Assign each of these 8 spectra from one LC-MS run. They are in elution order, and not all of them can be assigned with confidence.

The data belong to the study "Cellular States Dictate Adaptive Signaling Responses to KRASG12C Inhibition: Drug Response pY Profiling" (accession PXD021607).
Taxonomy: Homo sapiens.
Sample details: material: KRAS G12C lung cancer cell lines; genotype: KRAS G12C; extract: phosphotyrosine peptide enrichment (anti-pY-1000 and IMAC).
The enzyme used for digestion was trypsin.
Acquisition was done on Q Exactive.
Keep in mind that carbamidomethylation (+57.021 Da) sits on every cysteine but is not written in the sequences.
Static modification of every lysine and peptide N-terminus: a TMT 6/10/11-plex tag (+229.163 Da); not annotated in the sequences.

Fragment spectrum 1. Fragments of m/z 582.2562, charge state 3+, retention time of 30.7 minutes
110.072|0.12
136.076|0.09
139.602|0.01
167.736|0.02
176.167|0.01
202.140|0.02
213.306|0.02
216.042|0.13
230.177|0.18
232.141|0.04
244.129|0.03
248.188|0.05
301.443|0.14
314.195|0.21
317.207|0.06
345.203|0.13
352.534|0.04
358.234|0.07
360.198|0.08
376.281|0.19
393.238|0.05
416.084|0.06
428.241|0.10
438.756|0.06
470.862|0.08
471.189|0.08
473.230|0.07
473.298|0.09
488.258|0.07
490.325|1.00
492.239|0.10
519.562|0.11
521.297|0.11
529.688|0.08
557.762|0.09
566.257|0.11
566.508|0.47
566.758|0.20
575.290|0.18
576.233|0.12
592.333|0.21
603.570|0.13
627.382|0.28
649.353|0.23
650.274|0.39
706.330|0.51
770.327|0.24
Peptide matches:
#1 QYAGYDY(+79.97)SQQGR, 0.55
#2 QYAGY(+79.97)DYSQQGR, 0.45
Same sequence; the site is what is uncertain.
Protein's organism: Homo sapiens
Peak identities for the leading candidate:
mz,ion
232.141,y(2)
360.198,y(3)
488.258,y(4)
575.290,y(5)
358.234,b(1)
521.297,b(2)
592.333,b(3)
649.353,b(4)
136.076,imm. Y
216.042,imm. Y(ph)

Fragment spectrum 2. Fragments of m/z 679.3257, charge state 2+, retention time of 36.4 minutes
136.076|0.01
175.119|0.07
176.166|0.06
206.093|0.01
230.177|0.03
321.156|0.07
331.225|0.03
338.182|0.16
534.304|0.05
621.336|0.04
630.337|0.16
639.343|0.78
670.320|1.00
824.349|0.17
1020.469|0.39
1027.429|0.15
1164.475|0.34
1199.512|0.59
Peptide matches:
#1 TY(+79.97)YSPVYR, 0.60
#2 TYY(+79.97)SPVYR, 0.40
Same sequence; the site is what is uncertain.
Protein's organism: Homo sapiens
Peak identities for the leading candidate:
mz,ion
175.119,y(1)
338.182,y(2)
534.304,y(4)
621.336,y(5)
1027.429,y(7)
824.349,b(4)
1020.469,b(6)
321.156,y(2)-NH3
630.337,prec-H3PO4++
670.320,prec-H2O++
136.076,imm. Y

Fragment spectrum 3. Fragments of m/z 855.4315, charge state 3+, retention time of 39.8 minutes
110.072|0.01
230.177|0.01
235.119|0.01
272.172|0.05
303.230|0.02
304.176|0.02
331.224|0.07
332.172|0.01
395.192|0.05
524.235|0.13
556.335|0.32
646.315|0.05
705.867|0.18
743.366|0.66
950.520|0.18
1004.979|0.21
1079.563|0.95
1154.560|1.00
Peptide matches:
#1 TPQPPAEEPPHPLTY(+79.97)SQLPR, 0.90
Molecular formula: C110[13C]4H176N28[15N]O36P | Monoisotopic mass: 2563.2675 Da | Bonds covered: 7 of 19 | Protein's organism: Homo sapiens
Peak identities:
mz,ion
272.172,y(2)
1154.560,y(9)
646.315,y(10)++
743.366,y(12)++
1004.979,y(17)++
331.224,b(1)
556.335,b(3)
950.520,b(7)
1079.563,b(8)
705.867,b(11)++
235.119,internal PH
332.172,internal PPH
395.192,internal PPAE
524.235,internal PPAEE
110.072,imm. H

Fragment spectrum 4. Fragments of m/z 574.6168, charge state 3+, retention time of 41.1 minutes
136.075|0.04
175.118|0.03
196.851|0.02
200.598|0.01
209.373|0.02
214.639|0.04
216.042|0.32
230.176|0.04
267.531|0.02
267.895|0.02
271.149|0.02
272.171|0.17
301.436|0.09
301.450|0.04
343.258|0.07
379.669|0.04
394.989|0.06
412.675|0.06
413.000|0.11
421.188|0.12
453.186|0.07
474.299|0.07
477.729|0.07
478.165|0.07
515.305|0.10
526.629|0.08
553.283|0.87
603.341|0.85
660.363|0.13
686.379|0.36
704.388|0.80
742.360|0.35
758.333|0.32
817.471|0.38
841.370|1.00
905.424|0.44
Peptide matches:
#1 LMETLM(+15.99)Y(+79.97)SRPR, 0.95
Molecular formula: C68[13C]4H122N18[15N]O23PS2 | Monoisotopic mass: 1720.8245 Da | Bonds covered: 10 of 10 | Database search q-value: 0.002 | Protein's organism: Homo sapiens
Peak identities:
mz,ion
175.118,y(1)
272.171,y(2)
214.639,y(3)++
515.305,y(4)
758.333,y(5)
379.669,y(5)++
453.186,y(6)++
343.258,b(1)
474.299,b(2)
603.341,b(3)
704.388,b(4)
817.471,b(5)
841.370,y(6)-CH4SO
421.188,y(6)-CH4SO++
686.379,b(4)-H2O
553.283,prec-CH4SO+++
136.075,imm. Y
216.042,imm. Y(ph)

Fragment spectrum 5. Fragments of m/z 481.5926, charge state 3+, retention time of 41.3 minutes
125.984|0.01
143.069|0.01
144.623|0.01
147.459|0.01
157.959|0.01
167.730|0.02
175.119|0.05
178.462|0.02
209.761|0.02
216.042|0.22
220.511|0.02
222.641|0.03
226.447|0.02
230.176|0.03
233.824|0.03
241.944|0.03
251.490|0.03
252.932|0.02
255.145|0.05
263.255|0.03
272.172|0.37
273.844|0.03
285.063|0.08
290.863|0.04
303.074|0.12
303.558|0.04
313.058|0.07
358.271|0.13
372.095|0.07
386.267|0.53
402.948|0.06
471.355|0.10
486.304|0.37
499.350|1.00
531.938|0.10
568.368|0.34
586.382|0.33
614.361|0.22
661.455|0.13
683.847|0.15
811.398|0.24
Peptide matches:
#1 GVISY(+79.97)QTLPR, 0.98
Molecular formula: C59[13C]4H105N15[15N]O20P | Monoisotopic mass: 1441.7533 Da | Bonds covered: 7 of 9 | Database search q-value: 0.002 | Protein's organism: Homo sapiens
Peak identities:
mz,ion
175.119,y(1)
272.172,y(2)
486.304,y(4)
614.361,y(5)
386.267,b(2)
499.350,b(3)
586.382,b(4)
255.145,y(2)-NH3
568.368,b(4)-H2O
811.398,b(5)-H2O
358.271,a(2)
471.355,a(3)
372.095,internal Y(+79.97)Q
216.042,imm. Y(ph)

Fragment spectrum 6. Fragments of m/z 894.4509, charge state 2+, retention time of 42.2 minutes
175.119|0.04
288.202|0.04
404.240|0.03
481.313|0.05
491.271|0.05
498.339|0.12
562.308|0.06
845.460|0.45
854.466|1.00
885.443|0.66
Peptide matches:
#1 SSSAGGQGSY(+79.97)VPLLR, 0.65
#2 SSSAGGQGS(+79.97)YVPLLR, 0.20
Same sequence; the site is what is uncertain.
Protein's organism: Homo sapiens
Peak identities for the leading candidate:
mz,ion
175.119,y(1)
288.202,y(2)
498.339,y(4)
404.240,b(2)
491.271,b(3)
562.308,b(4)
481.313,y(4)-NH3
845.460,prec-H3PO4++
885.443,prec-H2O++

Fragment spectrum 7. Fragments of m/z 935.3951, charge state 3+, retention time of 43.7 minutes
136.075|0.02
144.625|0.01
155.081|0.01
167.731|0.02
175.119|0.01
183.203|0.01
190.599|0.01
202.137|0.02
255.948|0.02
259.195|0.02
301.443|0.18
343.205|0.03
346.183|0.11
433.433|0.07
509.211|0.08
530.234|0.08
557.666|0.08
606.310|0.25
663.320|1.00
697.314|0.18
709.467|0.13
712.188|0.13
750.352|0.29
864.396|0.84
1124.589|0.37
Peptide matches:
#1 GFGDGY(+79.97)NGYGGGPGGGNFGGSPGYGGGR, 0.50
#2 GFGDGYNGY(+79.97)GGGPGGGNFGGSPGYGGGR, 0.35
Same sequence; the site is what is uncertain.
Protein's organism: Homo sapiens
Peak identities for the leading candidate:
mz,ion
175.119,y(1)
346.183,y(4)
750.352,y(8)
864.396,y(10)
697.314,y(16)++
606.310,b(4)
259.195,a(1)
155.081,internal GP
530.234,internal PGGGNF
136.075,imm. Y

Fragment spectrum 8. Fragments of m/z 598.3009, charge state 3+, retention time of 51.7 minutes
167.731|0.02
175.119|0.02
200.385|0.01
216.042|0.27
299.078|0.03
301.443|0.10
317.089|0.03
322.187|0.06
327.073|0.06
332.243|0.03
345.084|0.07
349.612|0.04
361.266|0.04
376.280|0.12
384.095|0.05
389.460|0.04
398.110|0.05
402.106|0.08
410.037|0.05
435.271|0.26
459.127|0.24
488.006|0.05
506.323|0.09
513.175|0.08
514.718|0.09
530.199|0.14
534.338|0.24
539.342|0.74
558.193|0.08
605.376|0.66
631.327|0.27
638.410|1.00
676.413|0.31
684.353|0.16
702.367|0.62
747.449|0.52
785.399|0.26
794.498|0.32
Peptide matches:
#1 NEGTATY(+79.97)AAAVLFR, 0.70
#2 NEGTAT(+79.97)YAAAVLFR, 0.25
Same sequence; the site is what is uncertain.
Protein's organism: Homo sapiens
Peak identities for the leading candidate:
mz,ion
175.119,y(1)
322.187,y(2)
435.271,y(3)
534.338,y(4)
605.376,y(5)
676.413,y(6)
747.449,y(7)
631.327,b(4)
702.367,b(5)
684.353,b(5)-H2O
785.399,b(6)-H2O
317.089,internal TY(+79.97)-CO
327.073,internal TY(+79.97)-H2O
345.084,internal TY(+79.97)
216.042,imm. Y(ph)